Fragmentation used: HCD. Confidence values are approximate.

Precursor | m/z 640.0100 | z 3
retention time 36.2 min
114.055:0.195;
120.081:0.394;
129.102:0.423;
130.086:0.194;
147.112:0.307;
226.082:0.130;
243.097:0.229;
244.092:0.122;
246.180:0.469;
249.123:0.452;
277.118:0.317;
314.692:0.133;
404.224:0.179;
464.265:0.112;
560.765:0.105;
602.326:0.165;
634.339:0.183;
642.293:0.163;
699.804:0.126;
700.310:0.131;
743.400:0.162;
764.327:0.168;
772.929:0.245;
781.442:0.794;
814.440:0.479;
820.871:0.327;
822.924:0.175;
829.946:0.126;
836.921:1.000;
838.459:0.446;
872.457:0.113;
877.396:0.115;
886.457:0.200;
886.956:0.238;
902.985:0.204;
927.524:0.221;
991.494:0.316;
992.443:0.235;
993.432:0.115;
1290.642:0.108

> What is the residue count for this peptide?
17 amino acid residues.

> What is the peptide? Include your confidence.
#1 [Acetyl]-AENPRPVGQLADRPEVK - 0.99

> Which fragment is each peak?
b1 114.055, y1-H2O 129.102, y1-NH3 130.086, y1 147.112, EN-H2O internal 226.082, b2 243.097, EN internal 244.092, y2 246.180, y5(2+) 314.692, y8(2+) 464.265, y16(3+) 602.326, precursor-NH3(3+) 634.339, y6 743.400, y14-NH3(2+) 772.929, y14(2+) 781.442, y7 814.440, y15-NH3(2+) 829.946, b15(2+) 836.921, y15(2+) 838.459, b16(2+) 886.457, b16(2+) iso1 886.956, y16(2+) 902.985, y8 927.524, b9 991.494, b12 1290.642